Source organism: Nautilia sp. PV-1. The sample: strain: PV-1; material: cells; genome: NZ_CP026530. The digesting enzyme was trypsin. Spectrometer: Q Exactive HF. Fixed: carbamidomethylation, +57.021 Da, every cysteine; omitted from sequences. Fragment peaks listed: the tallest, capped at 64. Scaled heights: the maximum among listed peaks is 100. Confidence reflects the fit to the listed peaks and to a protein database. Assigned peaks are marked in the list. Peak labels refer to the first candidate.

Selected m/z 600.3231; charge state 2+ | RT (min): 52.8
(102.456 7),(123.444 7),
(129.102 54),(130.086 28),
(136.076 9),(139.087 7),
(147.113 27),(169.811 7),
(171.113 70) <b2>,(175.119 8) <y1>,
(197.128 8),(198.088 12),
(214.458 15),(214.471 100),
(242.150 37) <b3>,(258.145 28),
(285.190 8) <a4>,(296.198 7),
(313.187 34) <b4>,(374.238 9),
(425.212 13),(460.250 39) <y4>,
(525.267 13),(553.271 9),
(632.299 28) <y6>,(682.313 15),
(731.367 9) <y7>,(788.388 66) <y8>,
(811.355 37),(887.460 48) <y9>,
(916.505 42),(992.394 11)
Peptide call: VAAAVGVGN[Deamidated]GVER (confident, 98%)
PTMs: deamidation on N9
Theoretical neutral mass: 1198.6306 Da
Error: +0.9 ppm
Matched intensity: 43%
Source protein: Inosine-5'-monophosphate dehydrogenase (guaB, B9L902)
Location: 218-230
Order not fixed by the main ion series: V1-A2, G8-N9, G10-E12